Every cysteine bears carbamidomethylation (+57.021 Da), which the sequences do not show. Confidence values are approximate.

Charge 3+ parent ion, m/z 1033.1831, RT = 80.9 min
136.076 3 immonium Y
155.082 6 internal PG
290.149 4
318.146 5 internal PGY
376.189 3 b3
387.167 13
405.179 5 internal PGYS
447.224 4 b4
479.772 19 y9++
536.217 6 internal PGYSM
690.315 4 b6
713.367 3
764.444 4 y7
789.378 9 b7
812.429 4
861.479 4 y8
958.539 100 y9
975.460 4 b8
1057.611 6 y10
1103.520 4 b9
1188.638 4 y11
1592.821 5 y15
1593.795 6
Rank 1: DFLADQVWQGTMIPGYSMVPPGIANYVK
Confidence in the match: fairly high, 90%
Modified residues: none
Chemical formula: C143H213N33O40S2
Calculated mass: 3096.5089 Da
Precursor mass error: +6.0 ppm
Bond coverage: 12 of 27
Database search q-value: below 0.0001
Species: Brucella abortus
Precursor neutral mass: 3096.527 Da

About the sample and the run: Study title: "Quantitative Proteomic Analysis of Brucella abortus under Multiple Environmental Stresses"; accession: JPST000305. Sampled organism(s): Brucella abortus. Protease for the digest: trypsin. The mass spectrometer used for acquisition was Q Exactive.